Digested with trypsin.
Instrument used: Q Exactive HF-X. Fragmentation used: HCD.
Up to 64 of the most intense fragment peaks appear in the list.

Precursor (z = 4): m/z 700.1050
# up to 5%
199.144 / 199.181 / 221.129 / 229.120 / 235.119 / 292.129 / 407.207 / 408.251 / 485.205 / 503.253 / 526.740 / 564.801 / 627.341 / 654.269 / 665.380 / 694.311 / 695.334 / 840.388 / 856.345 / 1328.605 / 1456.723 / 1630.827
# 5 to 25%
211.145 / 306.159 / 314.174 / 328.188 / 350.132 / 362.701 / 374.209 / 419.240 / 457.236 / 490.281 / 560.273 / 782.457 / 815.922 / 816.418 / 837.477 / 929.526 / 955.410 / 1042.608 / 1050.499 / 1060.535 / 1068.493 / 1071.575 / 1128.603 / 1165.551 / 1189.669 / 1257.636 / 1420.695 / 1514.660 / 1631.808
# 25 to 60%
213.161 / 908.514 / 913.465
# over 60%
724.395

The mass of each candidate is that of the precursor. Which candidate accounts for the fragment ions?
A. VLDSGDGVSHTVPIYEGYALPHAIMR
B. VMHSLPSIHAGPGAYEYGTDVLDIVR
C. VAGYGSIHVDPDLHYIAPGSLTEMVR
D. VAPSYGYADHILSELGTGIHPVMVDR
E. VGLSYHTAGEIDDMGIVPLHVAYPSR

Candidate A.

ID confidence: near certain, 99%
Interpreted peaks: 211.145 internal PI | 213.161 b_2 | 229.120 internal LD | 235.119 internal PH | 292.129 internal GYA | 306.159 y_2 | 314.174 y_5(2+) | 328.188 b_3 | 350.132 internal YEG | 362.701 y_6(2+) | 374.209 internal PIY | 419.240 y_3 | 490.281 y_4 | 503.253 internal PIYE | 560.273 internal PIYEG | 564.801 y_10(2+) | 627.341 y_5 | 724.395 y_6 | 815.922 y_14(2+) | 837.477 y_7 | 908.514 y_8 | 1050.499 b_11-H2O | 1068.493 b_11 | 1071.575 y_9 | 1128.603 y_10 | 1257.636 y_11 | 1420.695 y_12 | 1630.827 y_14